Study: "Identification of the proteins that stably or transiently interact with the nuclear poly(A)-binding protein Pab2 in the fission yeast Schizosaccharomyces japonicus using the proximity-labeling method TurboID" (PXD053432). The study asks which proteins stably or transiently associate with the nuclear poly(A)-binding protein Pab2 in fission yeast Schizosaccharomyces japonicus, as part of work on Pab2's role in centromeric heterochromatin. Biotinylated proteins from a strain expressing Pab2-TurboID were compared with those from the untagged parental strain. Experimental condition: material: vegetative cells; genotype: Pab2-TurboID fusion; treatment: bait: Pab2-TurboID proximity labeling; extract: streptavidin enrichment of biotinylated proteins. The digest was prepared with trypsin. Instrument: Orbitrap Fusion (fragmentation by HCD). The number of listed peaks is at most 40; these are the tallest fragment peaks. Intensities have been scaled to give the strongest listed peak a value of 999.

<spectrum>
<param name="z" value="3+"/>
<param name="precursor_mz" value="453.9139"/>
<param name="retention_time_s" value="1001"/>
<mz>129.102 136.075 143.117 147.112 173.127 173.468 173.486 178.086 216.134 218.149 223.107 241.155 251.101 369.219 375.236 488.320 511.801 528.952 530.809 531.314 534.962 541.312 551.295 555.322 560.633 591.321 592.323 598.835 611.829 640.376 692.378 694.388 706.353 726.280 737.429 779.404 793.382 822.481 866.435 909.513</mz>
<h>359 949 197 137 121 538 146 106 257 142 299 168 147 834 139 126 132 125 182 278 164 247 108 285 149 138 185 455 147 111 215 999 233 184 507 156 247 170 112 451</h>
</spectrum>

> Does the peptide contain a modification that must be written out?
No modifications to list.

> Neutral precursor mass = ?
Using (m/z − 1.00728) × 3, the mass is 1358.720 Da.

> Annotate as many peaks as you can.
{"y1+": 147.112, "y2+": 218.149, "y6+": 694.388, "y7+": 822.481, "y8+": 909.513, "y9++": 511.801, "y10++": 555.322, "y11++": 598.835, "b2+": 251.101, "y1-H2O+": 129.102, "a2+": 223.107, "immonium Y": 136.075}

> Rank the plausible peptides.
YSSISKPEHIAK (confidence 99%)